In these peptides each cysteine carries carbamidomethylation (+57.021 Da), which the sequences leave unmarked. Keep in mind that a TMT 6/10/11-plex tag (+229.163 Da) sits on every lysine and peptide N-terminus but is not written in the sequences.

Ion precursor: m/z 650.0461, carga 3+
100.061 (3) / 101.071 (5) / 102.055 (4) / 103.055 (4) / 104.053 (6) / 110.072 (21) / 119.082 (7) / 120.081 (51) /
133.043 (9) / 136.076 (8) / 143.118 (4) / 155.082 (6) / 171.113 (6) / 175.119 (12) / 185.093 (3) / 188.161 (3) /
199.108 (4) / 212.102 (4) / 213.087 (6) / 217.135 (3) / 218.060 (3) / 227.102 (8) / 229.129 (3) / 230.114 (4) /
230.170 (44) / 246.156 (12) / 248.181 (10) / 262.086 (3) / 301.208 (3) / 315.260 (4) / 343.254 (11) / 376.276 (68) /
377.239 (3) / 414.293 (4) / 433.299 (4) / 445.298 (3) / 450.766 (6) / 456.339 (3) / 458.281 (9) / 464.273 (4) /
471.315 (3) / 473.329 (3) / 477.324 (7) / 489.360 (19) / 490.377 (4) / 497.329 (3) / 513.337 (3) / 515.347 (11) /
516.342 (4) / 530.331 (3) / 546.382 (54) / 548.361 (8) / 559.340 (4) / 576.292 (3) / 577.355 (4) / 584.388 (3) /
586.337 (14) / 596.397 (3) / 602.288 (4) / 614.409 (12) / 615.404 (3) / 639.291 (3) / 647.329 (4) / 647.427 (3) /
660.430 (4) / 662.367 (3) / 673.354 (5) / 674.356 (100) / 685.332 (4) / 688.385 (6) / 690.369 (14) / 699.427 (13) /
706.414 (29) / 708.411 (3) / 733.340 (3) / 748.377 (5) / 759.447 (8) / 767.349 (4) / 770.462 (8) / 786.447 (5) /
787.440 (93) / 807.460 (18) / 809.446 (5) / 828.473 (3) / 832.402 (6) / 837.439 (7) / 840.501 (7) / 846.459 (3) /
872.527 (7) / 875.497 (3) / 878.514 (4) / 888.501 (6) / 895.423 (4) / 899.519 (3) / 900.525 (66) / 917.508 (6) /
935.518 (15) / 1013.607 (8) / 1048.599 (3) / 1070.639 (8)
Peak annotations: 376.276: y1, 489.360: y2, 546.382: y3, 706.414: y4, 807.460: y5, 935.518: y7, 1048.599: y8, 343.254: b1, 458.281: b2, 674.356: b4, 787.440: b5, 900.525: b6, 1013.607: b7, 1070.639: b8, 917.508: y7-H2O, 315.260: a1, 759.447: a5, 872.527: a6, 143.118: int LG-CO, 171.113: int LG, 212.102: int GAT-H2O, 218.060: int CG, 230.114: int GAT, 262.086: int TC, 133.043: imm C(cam), 230.170: whole tag
Candidates, best first:
* LDTDILLGATCGLK, probability 0.99
Modified residues: only the fixed ones
Molecular formula: C80[13C]8H152N18[15N]2O26S
Mass error: +2.5 ppm
Bond coverage: 12 of 13
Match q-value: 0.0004
Protein: Glycerol-3-phosphate phosphatase (PGP, A6NDG6)
Position in protein: 262-275
Observed mass: 1947.116 Da
Order not fixed by the main ion series: T3-D4

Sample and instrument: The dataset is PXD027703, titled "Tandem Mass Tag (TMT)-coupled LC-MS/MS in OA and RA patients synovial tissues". The sample originates from Homo sapiens. Experimental condition: run type: fraction series; material: synovial tissue; mixed groups: rheumatoid arthritis pools and osteoarthritis pools; extract: high pH reversed-phase peptide fraction. Proteolysis: trypsin. How were the spectra acquired? On Q Exactive, using HCD.